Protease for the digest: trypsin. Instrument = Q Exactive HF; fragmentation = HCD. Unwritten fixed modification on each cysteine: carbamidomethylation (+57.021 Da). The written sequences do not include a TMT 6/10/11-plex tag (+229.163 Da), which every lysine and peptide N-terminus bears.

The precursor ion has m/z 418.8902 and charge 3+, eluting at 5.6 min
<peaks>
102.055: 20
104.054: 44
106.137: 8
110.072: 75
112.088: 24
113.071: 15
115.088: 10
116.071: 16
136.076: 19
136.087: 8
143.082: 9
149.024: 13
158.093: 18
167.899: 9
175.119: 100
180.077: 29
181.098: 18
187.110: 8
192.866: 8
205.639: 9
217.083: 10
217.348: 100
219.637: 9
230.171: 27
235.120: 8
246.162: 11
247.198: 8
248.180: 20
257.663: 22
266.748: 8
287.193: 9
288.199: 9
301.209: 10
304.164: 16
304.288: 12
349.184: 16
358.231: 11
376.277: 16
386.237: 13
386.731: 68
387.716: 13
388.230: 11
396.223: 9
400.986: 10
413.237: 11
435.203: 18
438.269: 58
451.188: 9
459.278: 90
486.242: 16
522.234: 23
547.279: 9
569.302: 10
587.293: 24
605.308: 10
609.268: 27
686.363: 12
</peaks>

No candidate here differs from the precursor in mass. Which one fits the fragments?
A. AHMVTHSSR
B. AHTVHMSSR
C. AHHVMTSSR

A
Match counts for b and y ions: 9 for A, 6 for B and 5 for C.

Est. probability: 99%
Peak assignments:
ion	m/z
y1	175.119
immonium H	110.072
b2	438.269
immonium M	104.054
tag ion	230.171
immonium R-NH3	112.088
y5	587.293
y1-NH3	158.093
y3	349.184
y4	486.242
y6	686.363
b3	569.302
b1	301.209
b2 2+	219.637